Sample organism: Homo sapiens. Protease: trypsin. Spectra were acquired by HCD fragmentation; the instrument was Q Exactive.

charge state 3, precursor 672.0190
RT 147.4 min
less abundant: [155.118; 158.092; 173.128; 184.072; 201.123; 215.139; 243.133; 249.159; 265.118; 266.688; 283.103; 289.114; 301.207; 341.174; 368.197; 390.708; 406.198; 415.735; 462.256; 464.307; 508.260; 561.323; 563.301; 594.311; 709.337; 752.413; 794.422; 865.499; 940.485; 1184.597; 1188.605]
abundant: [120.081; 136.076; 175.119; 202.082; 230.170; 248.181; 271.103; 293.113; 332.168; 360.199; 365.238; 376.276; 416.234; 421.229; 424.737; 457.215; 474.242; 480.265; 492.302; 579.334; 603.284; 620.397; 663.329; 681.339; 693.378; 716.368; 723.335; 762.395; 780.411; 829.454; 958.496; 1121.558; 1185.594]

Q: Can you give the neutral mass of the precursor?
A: 2013.035 Da, the result of (m/z minus 1.00728) times 3.

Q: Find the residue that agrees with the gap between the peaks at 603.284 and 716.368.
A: The spacing of 113.084 matches leucine or isoleucine (L/I), whose residue mass is 113.084.

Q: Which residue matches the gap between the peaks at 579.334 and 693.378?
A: The gap comes to 114.044. The residue that fits is asparagine (N), residue mass 114.043.

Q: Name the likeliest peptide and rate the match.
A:
1. (tmt)-VYSNSIYELLENGQR - near certain, 99%

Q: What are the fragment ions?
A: {"y1": 175.119, "y3": 360.199, "y4": 474.242, "y5": 603.284, "y6": 716.368, "y7": 829.454, "y8": 958.496, "y9": 1121.558, "b2": 492.302, "b3": 579.334, "b4": 693.378, "b5": 780.411, "b8": 1185.594, "y1-17": 158.092, "y4-17": 457.215, "y8-18": 940.485, "b3-18": 561.323, "b5-18": 762.395, "a2": 464.307, "a5": 752.413, "internal-SI-28": 173.128, "internal-SN-18": 184.072, "internal-SI": 201.123, "internal-SN": 202.082, "internal-EL-28": 215.139, "internal-EL": 243.133, "internal-YE-28": 265.118, "internal-SNS-18": 271.103, "internal-SNS": 289.114, "internal-YE": 293.113, "internal-IYE": 406.198, "Imm-Y": 136.076, "tag ion": 230.170}

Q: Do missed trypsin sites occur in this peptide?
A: None were missed.

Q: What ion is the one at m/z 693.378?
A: That peak, m/z 693.378, is b4: the first 4 residues (VYSN), charge 1+.

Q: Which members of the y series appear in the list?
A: y1, y3, y4, y5, y6, y7, y8 and y9.